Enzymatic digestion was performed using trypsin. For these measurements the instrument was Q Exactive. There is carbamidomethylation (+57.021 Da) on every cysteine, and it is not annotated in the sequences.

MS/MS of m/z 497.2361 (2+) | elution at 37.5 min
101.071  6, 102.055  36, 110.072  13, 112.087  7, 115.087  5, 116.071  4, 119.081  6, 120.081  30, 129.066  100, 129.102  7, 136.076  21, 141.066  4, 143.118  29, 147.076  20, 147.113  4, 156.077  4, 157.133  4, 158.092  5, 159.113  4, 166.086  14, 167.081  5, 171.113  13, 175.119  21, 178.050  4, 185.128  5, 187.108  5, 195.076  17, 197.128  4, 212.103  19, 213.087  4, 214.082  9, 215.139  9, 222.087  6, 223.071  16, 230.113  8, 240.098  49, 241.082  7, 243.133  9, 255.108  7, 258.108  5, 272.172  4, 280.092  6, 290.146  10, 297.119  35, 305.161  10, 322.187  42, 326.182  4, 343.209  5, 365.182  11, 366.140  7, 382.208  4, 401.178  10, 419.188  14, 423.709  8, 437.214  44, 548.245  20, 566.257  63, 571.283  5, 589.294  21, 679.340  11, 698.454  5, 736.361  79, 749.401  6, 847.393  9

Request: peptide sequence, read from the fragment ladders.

The precursor ion (m/z 497.2361, charge 2+) has a neutral mass of 992.458 Da.

y series, read from the C-terminus, starting from water plus a proton (19.018):
y1 166.086: +147.068 = F
y2 322.187: +156.101 = R
y3 437.214: +115.027 = D
y4 566.257: +129.043 = E
y5 679.340: +113.083 = L/I
y6 736.361: +57.021 = G
Step from the final y ion to the whole peptide (MH+): 257.10 = a mass that would fit A + W, or E + Q

These singly charged ions give only part of the sequence: (257.10 Da)GLEDRF. L = Leu or Ile.

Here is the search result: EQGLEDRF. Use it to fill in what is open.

257.10 Da is EQ, whose residues add up to 257.101.
Total: 992.456 Da calculated, 992.458 Da from the precursor.

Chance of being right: 99%
Peak assignments:
m/z 101.071: immonium Q
m/z 102.055: a1
m/z 112.087: immonium R-NH3
m/z 120.081: immonium F
m/z 143.118: internal GL-CO
m/z 166.086: y1
m/z 171.113: internal GL
m/z 215.139: internal LE-CO
m/z 230.113: a2
m/z 240.098: b2-H2O
m/z 241.082: b2-NH3
m/z 243.133: internal LE
m/z 258.108: b2
m/z 297.119: b3-H2O
m/z 305.161: y2-NH3
m/z 322.187: y2
m/z 401.178: internal EDR
m/z 423.709: y7-H2O^2
m/z 437.214: y3
m/z 548.245: y4-H2O
m/z 566.257: y4
m/z 679.340: y5
m/z 736.361: y6
m/z 847.393: y7-NH3